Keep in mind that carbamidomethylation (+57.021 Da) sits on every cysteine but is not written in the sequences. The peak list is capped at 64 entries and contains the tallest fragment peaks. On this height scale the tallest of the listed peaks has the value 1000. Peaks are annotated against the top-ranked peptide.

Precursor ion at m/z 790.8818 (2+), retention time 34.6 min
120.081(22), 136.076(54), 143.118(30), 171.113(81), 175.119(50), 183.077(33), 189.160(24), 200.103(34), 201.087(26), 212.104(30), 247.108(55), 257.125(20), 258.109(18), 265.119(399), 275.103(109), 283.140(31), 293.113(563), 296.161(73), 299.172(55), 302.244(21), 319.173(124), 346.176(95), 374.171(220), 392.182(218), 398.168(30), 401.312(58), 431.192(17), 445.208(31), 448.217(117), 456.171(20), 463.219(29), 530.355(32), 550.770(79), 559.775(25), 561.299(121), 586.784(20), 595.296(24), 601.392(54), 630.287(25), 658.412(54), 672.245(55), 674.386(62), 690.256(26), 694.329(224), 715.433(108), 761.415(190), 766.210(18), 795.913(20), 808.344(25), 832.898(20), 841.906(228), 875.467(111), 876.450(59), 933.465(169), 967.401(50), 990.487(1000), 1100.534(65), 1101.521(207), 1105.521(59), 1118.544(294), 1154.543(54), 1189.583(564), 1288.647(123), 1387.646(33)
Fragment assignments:
mz,ion
175.12,y1 +R
319.17,y3 +GS
448.22,y4 +E
561.30,y5 +I
674.39,y6 +I
761.42,y7 +S
876.45,y8 +D
933.47,y9 +G
990.49,y10 +G
1118.54,y11 +Q
559.78,y11 2+
1189.58,y12 +A
595.30,y12 2+
1288.65,y13 +V
293.11,b2 +EY
392.18,b3 +V
463.22,b4 +A
431.19,y4-NH3
1100.53,y11-H2O
1101.52,y11-NH3
550.77,y11-H2O 2+
586.78,y12-NH3 2+
275.10,b2-H2O
374.17,b3-H2O
445.21,b4-H2O
630.29,b6-H2O
265.12,a2
143.12,int VA-CO
171.11,int VA
200.10,int AQ
257.13,int AQG
299.17,int VAQ
136.08,Y immonium
Likeliest peptide: EYVAQGGDSIIEGSR
How sure: 99%
Monoisotopic mass: 1579.7478 Da | Precursor mass error: +0.8 ppm | Intensity explained: 75% | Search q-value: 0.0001 | Protein match: Sll0242 protein (sll0242, P73896) | Position in protein: 634-648 | Precursor neutral mass: 1579.749 Da | Order taken from the database: E1-Y2, G13-S14

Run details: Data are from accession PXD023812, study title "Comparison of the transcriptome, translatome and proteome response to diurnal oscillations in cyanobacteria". The sample material stems from Synechocystis sp. PCC 6803 substr. GT-I. Recorded for this sample: strain: PCC 6803 substrain GT-I; material: cells; medium: BG-11; setting: turbidostat photobioreactor, artificial day-night light regime, 7% CO2. The proteins were cleaved with trypsin. MS instrument: Q Exactive HF | fragmentation: HCD.